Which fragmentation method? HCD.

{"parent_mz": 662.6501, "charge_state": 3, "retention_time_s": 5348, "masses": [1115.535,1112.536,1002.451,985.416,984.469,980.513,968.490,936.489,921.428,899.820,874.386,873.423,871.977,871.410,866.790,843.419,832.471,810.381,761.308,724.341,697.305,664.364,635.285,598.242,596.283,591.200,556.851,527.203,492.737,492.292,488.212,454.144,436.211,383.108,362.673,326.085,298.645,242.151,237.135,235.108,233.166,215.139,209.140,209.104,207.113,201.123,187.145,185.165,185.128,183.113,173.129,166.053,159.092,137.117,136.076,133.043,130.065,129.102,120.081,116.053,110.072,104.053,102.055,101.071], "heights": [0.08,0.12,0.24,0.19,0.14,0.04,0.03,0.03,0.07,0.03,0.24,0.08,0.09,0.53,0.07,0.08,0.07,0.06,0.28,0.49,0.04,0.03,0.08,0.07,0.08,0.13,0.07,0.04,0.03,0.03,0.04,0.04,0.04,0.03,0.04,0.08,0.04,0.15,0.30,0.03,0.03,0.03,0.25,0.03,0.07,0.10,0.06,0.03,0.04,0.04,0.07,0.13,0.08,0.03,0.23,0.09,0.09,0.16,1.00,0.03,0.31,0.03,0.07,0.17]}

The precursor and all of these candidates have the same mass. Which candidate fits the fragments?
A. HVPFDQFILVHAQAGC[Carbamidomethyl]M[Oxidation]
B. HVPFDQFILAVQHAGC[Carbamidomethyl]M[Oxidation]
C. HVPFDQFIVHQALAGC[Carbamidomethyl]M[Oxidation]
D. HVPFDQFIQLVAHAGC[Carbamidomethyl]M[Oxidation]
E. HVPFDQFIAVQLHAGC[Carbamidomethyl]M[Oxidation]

D, i.e. HVPFDQFIQLVAHAGC[Carbamidomethyl]M[Oxidation]. b and y ions matched: 13 for A, 14 for B, 13 for C, 16 for D and 14 for E.

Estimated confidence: confident, 99%
Fragment ions:
| m/z | ion |
|---|---|
| 166.053 | y1 |
| 326.085 | y2 |
| 383.108 | y3 |
| 454.144 | y4 |
| 591.200 | y5 |
| 761.308 | y7 |
| 874.386 | y8 |
| 1002.451 | y9 |
| 1115.535 | y10 |
| 237.135 | b2 |
| 596.283 | b5 |
| 298.645 | b5++ |
| 724.341 | b6 |
| 362.673 | b6++ |
| 871.410 | b7 |
| 436.211 | b7++ |
| 102.055 | y1-CH4SO |
| 527.203 | y5-CH4SO |
| 598.242 | y6-CH4SO |
| 697.305 | y7-CH4SO |
| 985.416 | y9-NH3 |
| 209.140 | a2 |
| 843.419 | a7 |
| 209.104 | int(AH) |
| 242.151 | int(IQ) |
| 488.212 | int(PFDQ) |
| 635.285 | int(PFDQF) |
| 101.071 | immonium Q |
| 104.053 | immonium M |
| 110.072 | immonium H |
| 120.081 | immonium F |
| 133.043 | immonium C(cam) |